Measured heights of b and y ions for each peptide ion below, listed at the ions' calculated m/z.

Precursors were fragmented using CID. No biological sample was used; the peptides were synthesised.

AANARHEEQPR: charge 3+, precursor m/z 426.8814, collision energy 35
143.081; 4 b2 / 175.119; 5 y1 / 257.124; 2 b3 / 272.172; 18 y2 / 311.164; 8 b6++ / 328.162; 2 b4 / 375.686; 11 b7++ / 398.191; 7 y6++ / 400.230; 12 y3 / 440.207; 9 b8++ /
476.241; 10 y7++ / 484.263; 4 b5 / 504.236; 8 b9++ / 511.760; 25 y8++ / 529.273; 13 y4 / 552.763; 3 b10++ / 568.781; 100 y9++ / 604.300; 26 y10++ / 621.322; 6 b6 / 658.315; 8 y5 /
750.364; 1 b7 / 795.374; 3 y6 / 879.407; 1 b8

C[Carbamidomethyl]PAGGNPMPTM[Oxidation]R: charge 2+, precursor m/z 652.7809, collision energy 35
258.091; 5 b2 / 322.154; 4 y2 / 329.128; 16 b3 / 374.678; 3 y6++ / 386.149; 6 b4 / 423.202; 4 y3 / 443.171; 7 b5 / 460.210; 2 y8++ / 520.255; 100 y4 / 524.239; 8 y10++ /
557.214; 31 b6 / 572.766; 11 y11++ / 748.348; 92 y6 / 785.307; 32 b8 / 862.391; 13 y7 / 882.360; 2 b9 / 919.412; 14 y8 / 976.434; 28 y9 / 983.407; 3 b10 / 1047.471; 9 y10 /
1130.443; 3 b11 / 1144.524; 1 y11

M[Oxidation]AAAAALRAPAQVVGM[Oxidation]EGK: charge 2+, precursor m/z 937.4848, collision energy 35
290.117; 3 b3 / 333.177; 7 y3 / 361.154; 3 b4 / 432.191; 4 b5 / 467.737; 1 y9++ / 480.212; 7 y4 / 503.228; 4 b6 / 506.274; 2 b11++ / 516.263; 3 y10++ / 537.234; 50 y5 /
551.782; 1 y11++ / 570.303; 4 b12++ / 616.312; 8 b7 / 619.837; 9 b13++ / 629.832; 4 y12++ / 636.302; 36 y6 / 686.374; 2 y13++ / 697.882; 6 b15++ / 721.893; 10 y14++ / 735.371; 24 y7 /
757.411; 11 y15++ / 771.400; 5 b16++ / 772.413; 41 b8 / 792.930; 20 y16++ / 828.448; 26 y17++ / 835.921; 13 b17++ / 843.451; 60 b9 / 863.429; 22 y8 / 863.967; 22 y18++ / 940.503; 2 b10 /
1011.540; 19 b11 / 1031.519; 53 y10 / 1102.556; 34 y11 / 1139.599; 30 b12 / 1238.667; 59 b13 / 1258.657; 19 y12 / 1337.736; 100 b14 / 1371.741; 17 y13 / 1394.757; 12 b15 / 1442.778; 12 y14 /
1513.816; 8 y15 / 1541.793; 12 b16 / 1584.853; 7 y16 / 1655.890; 1 y17 / 1670.835; 18 b17 / 1726.927; 1 y18 / 1727.857; 4 b18

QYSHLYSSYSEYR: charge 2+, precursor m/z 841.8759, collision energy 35
292.129; 10 b2 / 338.182; 36 y2 / 379.161; 9 b3 / 440.203; 66 b7++ / 446.196; 7 y7++ / 467.225; 6 y3 / 516.220; 12 b4 / 554.257; 10 y4 / 565.251; 11 b9++ / 584.269; 19 y9++ /
608.767; 22 b10++ / 629.304; 38 b5 / 652.799; 21 y10++ / 673.288; 6 b11++ / 696.315; 40 y11++ / 717.320; 16 y5 / 792.367; 40 b6 / 804.352; 39 y6 / 879.400; 10 b7 / 891.384; 63 y7 /
966.432; 3 b8 / 1054.448; 100 y8 / 1129.495; 8 b9 / 1167.532; 41 y9 / 1304.591; 8 y10 / 1345.570; 5 b11 / 1391.623; 16 y11 / 1508.633; 2 b12 / 1554.686; 5 y12

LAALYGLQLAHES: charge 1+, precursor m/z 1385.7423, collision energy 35
443.188; 1 y4 / 532.313; 1 b5 / 556.273; 3 y5 / 589.334; 3 b6 / 684.331; 5 y6 / 702.419; 5 b7 / 797.415; 3 y7 / 830.477; 13 b8 / 854.437; 11 y8 / 943.561; 15 b9 /
1014.598; 19 b10 / 1017.500; 9 y9 / 1130.584; 8 y10 / 1151.657; 49 b11 / 1201.621; 10 y11 / 1272.658; 1 y12 / 1280.700; 100 b12

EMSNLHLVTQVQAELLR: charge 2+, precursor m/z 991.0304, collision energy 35
288.203; 1 y2 / 348.122; 1 b3 / 401.287; 8 y3 / 462.165; 1 b4 / 513.258; 1 b9++ / 529.304; 2 y9++ / 530.330; 8 y4 / 575.249; 4 b5 / 577.287; 1 b10++ / 601.367; 12 y5 /
626.821; 2 b11++ / 635.380; 2 y11++ / 703.909; 21 y12++ / 712.308; 30 b6 / 726.369; 2 b13++ / 729.425; 23 y6 / 760.451; 6 y13++ / 817.473; 10 y14++ / 825.392; 54 b7 / 828.494; 25 y7 /
847.433; 2 b15++ / 860.989; 11 y15++ / 924.461; 43 b8 / 926.509; 25 y16++ / 956.552; 28 y8 / 1025.508; 6 b9 / 1057.600; 100 y9 / 1153.567; 6 b10 / 1156.668; 95 y10 / 1252.635; 17 b11 /
1269.753; 65 y11 / 1380.694; 9 b12 / 1406.811; 40 y12 / 1451.731; 3 b13 / 1519.896; 4 y13 / 1580.774; 6 b14 / 1633.938; 1 y14 / 1693.858; 2 b15 / 1720.970; 1 y15 / 1806.942; 6 b16